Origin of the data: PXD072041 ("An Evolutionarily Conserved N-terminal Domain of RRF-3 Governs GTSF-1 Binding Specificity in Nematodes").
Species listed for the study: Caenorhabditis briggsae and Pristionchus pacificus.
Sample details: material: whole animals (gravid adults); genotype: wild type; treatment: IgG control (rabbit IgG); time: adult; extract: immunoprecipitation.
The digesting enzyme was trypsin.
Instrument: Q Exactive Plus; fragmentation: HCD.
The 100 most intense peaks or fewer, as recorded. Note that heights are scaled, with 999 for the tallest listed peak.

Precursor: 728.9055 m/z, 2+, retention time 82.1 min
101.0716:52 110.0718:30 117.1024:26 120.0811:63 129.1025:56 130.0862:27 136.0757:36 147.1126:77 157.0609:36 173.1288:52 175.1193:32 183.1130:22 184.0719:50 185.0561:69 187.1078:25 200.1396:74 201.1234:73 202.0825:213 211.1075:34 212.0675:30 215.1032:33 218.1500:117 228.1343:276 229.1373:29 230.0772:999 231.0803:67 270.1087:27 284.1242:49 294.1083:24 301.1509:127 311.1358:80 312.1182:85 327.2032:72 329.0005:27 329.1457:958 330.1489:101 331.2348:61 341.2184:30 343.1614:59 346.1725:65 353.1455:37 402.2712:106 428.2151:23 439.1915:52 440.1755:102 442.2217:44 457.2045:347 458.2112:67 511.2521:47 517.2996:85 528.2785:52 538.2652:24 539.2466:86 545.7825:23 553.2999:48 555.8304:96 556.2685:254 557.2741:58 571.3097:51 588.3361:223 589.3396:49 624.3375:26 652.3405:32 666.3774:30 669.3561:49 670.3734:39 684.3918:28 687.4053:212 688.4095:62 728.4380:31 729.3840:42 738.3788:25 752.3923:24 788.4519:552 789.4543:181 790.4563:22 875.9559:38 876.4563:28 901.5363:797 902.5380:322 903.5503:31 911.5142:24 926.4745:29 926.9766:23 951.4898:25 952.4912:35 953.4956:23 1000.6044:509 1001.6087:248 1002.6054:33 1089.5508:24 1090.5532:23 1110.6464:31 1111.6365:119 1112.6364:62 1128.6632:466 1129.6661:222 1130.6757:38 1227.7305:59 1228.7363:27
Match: NDVQVLTVADAIAK
Confidence: high
Modified residues: none
Intensity explained: 87%
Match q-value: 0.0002
Precursor neutral mass: 1455.796 Da
Peak labels:
y1	147.1126
y2	218.1500
y3	331.2348
y4	402.2712
y5	517.2996
y6	588.3361
y7	687.4053
y8	788.4519
y9	901.5363
y10	1000.6044
y11	1128.6632
y12	1227.7305
b2	230.0772
b3	329.1457
b4	457.2045
b5	556.2685
b6	669.3561
y1-H2O	129.1025
y1-NH3	130.0862
y2-H2O	200.1396
y2-NH3	201.1234
y6-NH3	571.3097
y7-NH3	670.3734
y11-H2O	1110.6464
y11-NH3	1111.6365
y11-H2O 2+	555.8304
b2-H2O	212.0675
b3-H2O	311.1358
b3-NH3	312.1182
b4-H2O	439.1915
b4-NH3	440.1755
b5-H2O	538.2652
b5-NH3	539.2466
b7-H2O	752.3923
a2	202.0825
a3	301.1509
a5	528.2785
internal DV-CO	187.1078
internal DV	215.1032
internal VQ	228.1343
internal VQV	327.2032
internal QVL	341.2184
internal DVQ	343.1614
Q immonium	101.0716
internal VQ M+1	229.1373
b2 M+1	231.0803
b3 M+1	330.1489
b4 M+1	458.2112
b5 M+1	557.2741
y6 M+1	589.3396
y7 M+1	688.4095
y8 M+1	789.4543
y8 M+2	790.4563
y9 M+1	902.5380
y10 M+1	1001.6087
y10 M+2	1002.6054
y11-NH3 M+1	1112.6364
y11 M+1	1129.6661
y11 M+2	1130.6757
y12 M+1	1228.7363